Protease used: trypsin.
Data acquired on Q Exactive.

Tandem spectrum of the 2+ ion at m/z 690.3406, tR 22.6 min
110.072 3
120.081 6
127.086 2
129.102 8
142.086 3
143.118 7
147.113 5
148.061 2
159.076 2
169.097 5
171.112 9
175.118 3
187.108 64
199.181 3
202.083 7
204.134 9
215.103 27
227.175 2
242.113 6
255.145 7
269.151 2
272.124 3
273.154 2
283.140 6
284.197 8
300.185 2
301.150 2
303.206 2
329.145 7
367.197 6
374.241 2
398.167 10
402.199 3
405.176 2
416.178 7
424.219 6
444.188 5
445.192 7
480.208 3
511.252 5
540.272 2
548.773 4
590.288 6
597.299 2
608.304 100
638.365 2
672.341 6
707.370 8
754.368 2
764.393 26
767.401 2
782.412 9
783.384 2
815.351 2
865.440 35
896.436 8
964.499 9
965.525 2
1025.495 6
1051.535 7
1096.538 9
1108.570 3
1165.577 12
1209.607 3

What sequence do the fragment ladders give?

The precursor at m/z 690.3406, charge 2+, has a neutral mass of 1378.667 Da.

y ions: C-terminus first, starting mass water plus a proton (19.018):
y1 147.113: +128.095 = K
y2 204.134: +57.021 = G
y3 367.197: +163.063 = Y
y4 424.219: +57.022 = G
y5 511.252: +87.033 = S
y6 608.304: +97.052 = P
y7 707.370: +99.066 = V
y8 764.393: +57.023 = G
y9 865.440: +101.047 = T
y10 964.499: +99.059 = V
y11 1051.535: +87.036 = S
y12 1108.570: +57.035 = G
y13 1165.577: +57.007 = G
The whole peptide (MH+) lies 214.10 above the last y ion, matching a mass that would fit D + V

b ladder (N-terminus first), start = proton (1.007):
b2 215.103: +214.096 = a mass that would fit D + V
b3 272.124: +57.021 = G
b4 329.145: +57.021 = G
b5 416.178: +87.033 = S

Combined: [gap 214.096]GGSVTGVPSGYGK. These steps give only the mass of each gap.

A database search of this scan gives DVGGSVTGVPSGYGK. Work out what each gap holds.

DV weighs 214.095, for the gap of 214.096.
Total: 1378.673 Da calculated, 1378.667 Da from the precursor.

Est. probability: 99%
Annotation: y1-H2O 129.102; y1 147.113; TG internal 159.076; a2 187.108; GGS internal 202.083; y2 204.134; b2 215.103; PSG internal 242.113; b3 272.124; a4 301.150; b4 329.145; y3 367.197; b5-H2O 398.167; PSGY internal 405.176; b5 416.178; y4 424.219; y5 511.252; y6-H2O 590.288; y6 608.304; y7 707.370; b9-H2O 754.368; y8 764.393; y9 865.440; y10 964.499; y11 1051.535; y12 1108.570; y13 1165.577